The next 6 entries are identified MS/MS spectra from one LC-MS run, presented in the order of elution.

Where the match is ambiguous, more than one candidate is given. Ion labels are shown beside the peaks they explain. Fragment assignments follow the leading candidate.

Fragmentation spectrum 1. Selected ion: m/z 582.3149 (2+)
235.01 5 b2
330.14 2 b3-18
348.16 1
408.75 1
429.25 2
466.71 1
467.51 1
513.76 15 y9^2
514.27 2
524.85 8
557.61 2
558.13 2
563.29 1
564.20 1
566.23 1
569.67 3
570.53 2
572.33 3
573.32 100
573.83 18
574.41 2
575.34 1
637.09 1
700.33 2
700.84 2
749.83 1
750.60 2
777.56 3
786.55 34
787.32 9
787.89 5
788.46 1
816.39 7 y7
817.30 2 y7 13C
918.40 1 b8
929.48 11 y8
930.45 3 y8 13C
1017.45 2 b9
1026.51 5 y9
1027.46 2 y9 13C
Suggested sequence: HPLPQCEIVK
Match confidence: 99%

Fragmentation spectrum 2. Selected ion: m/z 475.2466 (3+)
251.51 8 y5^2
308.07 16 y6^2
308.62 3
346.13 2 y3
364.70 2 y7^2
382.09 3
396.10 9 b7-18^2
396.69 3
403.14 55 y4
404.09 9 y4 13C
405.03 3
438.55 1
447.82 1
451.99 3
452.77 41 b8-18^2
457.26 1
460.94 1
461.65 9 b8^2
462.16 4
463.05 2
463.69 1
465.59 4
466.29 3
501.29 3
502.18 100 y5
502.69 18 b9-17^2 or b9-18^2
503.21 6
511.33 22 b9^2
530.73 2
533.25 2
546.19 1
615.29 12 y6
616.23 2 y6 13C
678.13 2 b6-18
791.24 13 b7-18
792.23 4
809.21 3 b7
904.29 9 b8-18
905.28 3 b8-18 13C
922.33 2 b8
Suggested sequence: ECDKGYILVGQAK
Match confidence: 99%

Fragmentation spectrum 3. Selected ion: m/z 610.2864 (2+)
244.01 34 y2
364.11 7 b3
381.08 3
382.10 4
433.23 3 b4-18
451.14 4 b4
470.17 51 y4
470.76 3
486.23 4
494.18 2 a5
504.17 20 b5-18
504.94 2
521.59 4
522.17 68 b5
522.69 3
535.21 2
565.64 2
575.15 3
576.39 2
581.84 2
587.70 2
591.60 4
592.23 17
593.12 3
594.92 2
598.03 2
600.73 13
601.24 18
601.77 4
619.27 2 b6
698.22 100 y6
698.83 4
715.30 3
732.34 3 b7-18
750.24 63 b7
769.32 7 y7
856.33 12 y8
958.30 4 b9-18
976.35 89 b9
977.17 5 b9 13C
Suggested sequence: YVTSAPMPEPQ
Match confidence: 99%

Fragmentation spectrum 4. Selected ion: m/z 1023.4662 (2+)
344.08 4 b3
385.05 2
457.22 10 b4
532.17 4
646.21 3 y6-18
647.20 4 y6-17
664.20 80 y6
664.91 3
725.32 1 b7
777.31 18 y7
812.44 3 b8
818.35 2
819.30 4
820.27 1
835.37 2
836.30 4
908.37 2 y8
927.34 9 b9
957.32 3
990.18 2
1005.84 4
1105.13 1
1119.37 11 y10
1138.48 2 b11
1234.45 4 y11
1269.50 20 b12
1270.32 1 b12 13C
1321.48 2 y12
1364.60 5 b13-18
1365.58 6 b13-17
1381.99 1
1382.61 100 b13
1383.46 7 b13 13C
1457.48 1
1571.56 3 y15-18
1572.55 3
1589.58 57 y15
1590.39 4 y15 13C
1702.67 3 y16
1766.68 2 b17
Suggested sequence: TLEIPGNSDPNMIPDGDFN
Match confidence: 99%

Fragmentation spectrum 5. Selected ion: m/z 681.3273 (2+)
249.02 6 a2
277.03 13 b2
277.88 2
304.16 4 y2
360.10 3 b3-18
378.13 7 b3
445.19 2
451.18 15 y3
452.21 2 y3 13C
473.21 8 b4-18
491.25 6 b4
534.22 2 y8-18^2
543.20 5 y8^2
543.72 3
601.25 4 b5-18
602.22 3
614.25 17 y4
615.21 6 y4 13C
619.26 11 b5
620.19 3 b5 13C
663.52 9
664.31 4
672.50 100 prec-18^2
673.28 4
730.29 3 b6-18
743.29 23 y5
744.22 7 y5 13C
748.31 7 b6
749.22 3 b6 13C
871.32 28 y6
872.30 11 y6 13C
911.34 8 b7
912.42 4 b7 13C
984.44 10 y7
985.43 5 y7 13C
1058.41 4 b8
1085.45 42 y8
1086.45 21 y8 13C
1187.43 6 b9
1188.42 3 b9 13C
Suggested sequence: FETLQEYFER
Match confidence: 90%

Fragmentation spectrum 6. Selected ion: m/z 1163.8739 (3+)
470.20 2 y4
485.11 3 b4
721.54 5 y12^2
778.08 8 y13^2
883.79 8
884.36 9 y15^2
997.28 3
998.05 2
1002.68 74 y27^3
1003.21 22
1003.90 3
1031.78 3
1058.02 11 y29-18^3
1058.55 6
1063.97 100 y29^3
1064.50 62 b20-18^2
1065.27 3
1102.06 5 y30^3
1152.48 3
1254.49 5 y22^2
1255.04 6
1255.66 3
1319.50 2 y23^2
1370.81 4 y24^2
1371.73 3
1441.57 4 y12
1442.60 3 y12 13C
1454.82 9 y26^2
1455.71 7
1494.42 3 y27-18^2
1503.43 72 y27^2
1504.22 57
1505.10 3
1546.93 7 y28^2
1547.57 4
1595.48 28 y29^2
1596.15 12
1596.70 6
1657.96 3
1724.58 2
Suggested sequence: WNPSPPACEPNSCINLPDIPHASWETYPRPT
Match confidence: 90%

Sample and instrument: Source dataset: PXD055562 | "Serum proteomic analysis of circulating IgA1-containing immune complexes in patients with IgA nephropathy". This sample is of Homo sapiens origin. The digesting enzyme was trypsin. The mass spectrometer used for acquisition was LTQ Orbitrap Velos. Low-resolution MS/MS; allow 0.5 m/z on fragment masses.